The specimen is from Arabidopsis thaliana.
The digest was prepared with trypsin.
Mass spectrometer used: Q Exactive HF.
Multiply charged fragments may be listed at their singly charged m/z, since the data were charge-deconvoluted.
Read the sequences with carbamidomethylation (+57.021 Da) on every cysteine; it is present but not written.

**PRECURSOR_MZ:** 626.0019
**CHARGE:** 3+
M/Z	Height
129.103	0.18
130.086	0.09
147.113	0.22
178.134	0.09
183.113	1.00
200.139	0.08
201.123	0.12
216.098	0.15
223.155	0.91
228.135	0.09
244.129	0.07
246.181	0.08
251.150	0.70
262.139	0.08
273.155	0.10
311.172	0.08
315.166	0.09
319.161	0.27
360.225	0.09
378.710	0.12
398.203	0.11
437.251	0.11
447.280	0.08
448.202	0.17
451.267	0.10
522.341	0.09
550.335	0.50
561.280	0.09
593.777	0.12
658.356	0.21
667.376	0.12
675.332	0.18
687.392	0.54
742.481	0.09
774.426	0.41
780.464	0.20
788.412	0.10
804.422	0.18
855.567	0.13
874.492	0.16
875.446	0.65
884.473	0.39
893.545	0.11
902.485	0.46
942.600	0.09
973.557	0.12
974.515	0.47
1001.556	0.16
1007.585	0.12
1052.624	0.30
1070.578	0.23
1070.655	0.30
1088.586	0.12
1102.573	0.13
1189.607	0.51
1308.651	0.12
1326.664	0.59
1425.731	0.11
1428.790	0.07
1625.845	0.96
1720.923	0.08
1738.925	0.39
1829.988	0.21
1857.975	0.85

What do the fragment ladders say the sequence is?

The uncharged mass of the precursor at m/z 626.0019 (3+) is 1874.984 Da.

Series: y; read from: C-terminus; start: water plus a proton (19.018):
y1 147.113: +128.095 = K
y2 262.139: +115.026 = possibly D
y3 319.161: +57.022 = G
y4 448.202: +129.041 = E
y5 561.280: +113.078 = L/I
y6 675.332: +114.052 = N
y7 788.412: +113.080 = L/I
y8 875.446: +87.034 = S
y9 974.515: +99.069 = V
y10 1102.573: +128.058 = Q
y11 1189.607: +87.034 = S
y12 1326.664: +137.057 = H
y13 1425.731: +99.067 = V
y15 1625.845: +200.114 = a gap that fits L/I + S, or T + V (order open)
y16 1738.925: +113.080 = L/I
Gap between the last y ion and the whole peptide (MH+): 137.07 = H

Start at 1.007 (a proton) and follow the b series from the N-terminus:
b2 251.150: +250.143 = a gap that fits H + L/I (order open)
b4 451.267: +200.117 = a gap that fits L/I + S, or T + V (order open)
b5 550.335: +99.068 = V
b6 687.392: +137.057 = H
b7 774.426: +87.034 = S
b8 902.485: +128.059 = Q
b9 1001.556: +99.071 = V
b10 1088.586: +87.030 = S
b? 1428.790: +340.204 = a stretch that the mass alone does not identify

From these steps alone: HL[gap 200.117]VHSQVSLNLEG[gap 115.026]K. L stands for leucine or isoleucine, which have the same mass.

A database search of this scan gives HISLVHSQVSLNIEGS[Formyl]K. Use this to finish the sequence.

200.117 Da is SL, whose residues add up to 200.116.
115.026 Da is S[Formyl], whose residues add up to 115.027.
The whole peptide comes to 1874.985 Da, against 1874.984 measured.

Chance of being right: 90%
Peak labels: 147.11 -> y1, 262.14 -> y2, 319.16 -> y3, 448.20 -> y4, 561.28 -> y5, 675.33 -> y6, 788.41 -> y7, 875.45 -> y8, 974.52 -> y9, 1102.57 -> y10, 1189.61 -> y11, 1326.66 -> y12, 1425.73 -> y13, 1625.85 -> y15, 1738.93 -> y16, 251.15 -> b2, 451.27 -> b4, 550.34 -> b5, 687.39 -> b6, 774.43 -> b7, 902.49 -> b8, 1001.56 -> b9, 1088.59 -> b10, 658.36 -> b12^2, 1428.79 -> b13, 129.10 -> y1-18, 130.09 -> y1-17, 244.13 -> y2-18, 1308.65 -> y12-18, 804.42 -> y15-18^2, 1720.92 -> y16-18, 378.71 -> b7-18^2, 884.47 -> b8-18, 1070.58 -> b10-18, 223.16 -> a2, 522.34 -> a5, 874.49 -> a8, 973.56 -> a9, 183.11 -> IS-18 internal, 200.14 -> QV-28 internal, 201.12 -> IS internal, 216.10 -> SQ internal, 228.14 -> QV internal, 315.17 -> SQV internal, 437.25 -> SLVH internal